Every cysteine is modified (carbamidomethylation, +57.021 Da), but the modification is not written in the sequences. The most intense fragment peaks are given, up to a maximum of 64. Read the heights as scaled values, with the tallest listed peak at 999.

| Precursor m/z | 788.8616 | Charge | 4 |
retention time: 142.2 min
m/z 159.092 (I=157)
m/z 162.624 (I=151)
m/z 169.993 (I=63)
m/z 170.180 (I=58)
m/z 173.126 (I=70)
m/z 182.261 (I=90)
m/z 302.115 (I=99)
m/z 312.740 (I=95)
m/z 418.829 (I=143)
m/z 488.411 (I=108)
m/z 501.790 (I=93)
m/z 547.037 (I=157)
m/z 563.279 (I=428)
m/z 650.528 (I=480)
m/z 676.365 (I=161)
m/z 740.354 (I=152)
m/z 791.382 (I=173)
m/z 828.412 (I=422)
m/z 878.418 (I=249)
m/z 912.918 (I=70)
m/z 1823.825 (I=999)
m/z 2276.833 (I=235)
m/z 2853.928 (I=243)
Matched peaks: 159.092 is immonium W, 302.115 is int(WD), 563.279 is y6, 676.365 is y7, 740.354 is b7-NH3, 791.382 is y8, 828.412 is b8, 878.418 is y9, 1823.825 is y17
Likeliest peptide: DGKDVLEAWDSLANDCKDELSDLSQGGSK [possible, 60%]

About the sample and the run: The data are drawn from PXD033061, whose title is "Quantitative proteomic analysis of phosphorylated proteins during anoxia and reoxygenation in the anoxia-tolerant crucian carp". Sample: Carassius carassius. Sample conditions: material: brain; extract: phosphopeptides (TiO2 enrichment). Proteolysis was carried out with trypsin. Which instrument? Q Exactive.